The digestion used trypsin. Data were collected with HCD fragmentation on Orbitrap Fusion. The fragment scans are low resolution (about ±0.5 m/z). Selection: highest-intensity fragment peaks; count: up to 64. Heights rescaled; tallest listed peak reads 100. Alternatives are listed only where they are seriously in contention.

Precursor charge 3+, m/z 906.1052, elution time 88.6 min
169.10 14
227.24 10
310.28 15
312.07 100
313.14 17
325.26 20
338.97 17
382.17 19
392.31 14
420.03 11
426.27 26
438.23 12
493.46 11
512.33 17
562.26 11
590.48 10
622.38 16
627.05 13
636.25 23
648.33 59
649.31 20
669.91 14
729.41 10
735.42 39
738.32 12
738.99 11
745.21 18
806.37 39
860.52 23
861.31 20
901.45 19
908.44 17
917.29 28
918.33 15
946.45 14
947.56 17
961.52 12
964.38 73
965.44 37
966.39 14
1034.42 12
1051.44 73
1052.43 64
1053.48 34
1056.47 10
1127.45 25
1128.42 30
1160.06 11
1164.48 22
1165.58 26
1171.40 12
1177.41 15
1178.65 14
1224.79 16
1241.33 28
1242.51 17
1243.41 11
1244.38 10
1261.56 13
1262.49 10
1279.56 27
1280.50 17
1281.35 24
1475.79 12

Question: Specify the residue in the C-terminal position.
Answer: K, lysine.

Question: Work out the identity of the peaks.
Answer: 438.23 (y3), 648.33 (y5), 735.42 (y6), 806.37 (y7), 964.38 (y9), 1051.44 (y10), 1164.48 (y11), 1279.56 (y12), 1475.79 (y14), 738.32 (y14^2), 382.17 (b3), 917.29 (b8), 1127.45 (b10), 669.91 (b12^2), 946.45 (y9-H2O), 1034.42 (y10-NH3), 1261.56 (y12-H2O), 729.41 (y14-H2O^2), 745.21 (a6), 1241.33 (b11 or y23^2), 649.31 (y5 13C), 918.33 (b8 13C), 965.44 (y9 13C), 1262.49 (y12-H2O 13C), 1280.50 (y12 13C)

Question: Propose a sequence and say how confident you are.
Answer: AYM[+15.9949]PM[+15.9949]FGSPLNPVDISGTASPIQYK, confident